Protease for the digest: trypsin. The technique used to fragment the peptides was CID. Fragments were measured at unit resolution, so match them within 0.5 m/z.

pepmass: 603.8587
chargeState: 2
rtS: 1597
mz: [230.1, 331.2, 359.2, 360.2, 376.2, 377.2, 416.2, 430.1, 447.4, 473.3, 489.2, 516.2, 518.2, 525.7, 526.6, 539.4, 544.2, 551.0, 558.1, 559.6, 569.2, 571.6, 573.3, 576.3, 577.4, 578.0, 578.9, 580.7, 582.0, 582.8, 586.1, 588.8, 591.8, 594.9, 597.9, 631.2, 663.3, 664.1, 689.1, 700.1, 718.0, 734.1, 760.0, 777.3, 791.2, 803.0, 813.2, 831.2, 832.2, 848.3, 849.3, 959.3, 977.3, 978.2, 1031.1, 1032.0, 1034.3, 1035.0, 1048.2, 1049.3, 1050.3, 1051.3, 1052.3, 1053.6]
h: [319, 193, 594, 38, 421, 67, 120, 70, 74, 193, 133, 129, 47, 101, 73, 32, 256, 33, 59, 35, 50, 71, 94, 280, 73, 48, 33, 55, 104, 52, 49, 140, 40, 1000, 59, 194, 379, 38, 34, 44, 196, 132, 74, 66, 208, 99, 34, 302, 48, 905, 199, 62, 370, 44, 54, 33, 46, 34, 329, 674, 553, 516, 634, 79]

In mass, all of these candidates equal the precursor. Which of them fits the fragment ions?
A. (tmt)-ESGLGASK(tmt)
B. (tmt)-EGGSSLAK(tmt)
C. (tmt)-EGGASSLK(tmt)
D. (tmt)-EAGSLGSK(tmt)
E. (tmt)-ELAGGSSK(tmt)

(C)

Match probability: 0.99
Annotated peaks: a1 at 331.2 | b1 at 359.2 | b1 isotope at 360.2 | y1 at 376.2 | y1 isotope at 377.2 | b2 at 416.2 | b3 at 473.3 | y2 at 489.2 | a4 at 516.2 | b4 at 544.2 | y3-H2O at 558.1 | y3 at 576.3 | y3 isotope at 577.4 | precursor-H2O++ at 594.9 | b5 at 631.2 | y4 at 663.3 | y4 isotope at 664.1 | b6-H2O at 700.1 | b6 at 718.0 | y5 at 734.1 | y6 at 791.2 | b7-H2O at 813.2 | b7 at 831.2 | b7 isotope at 832.2 | y7 at 848.3 | y7 isotope at 849.3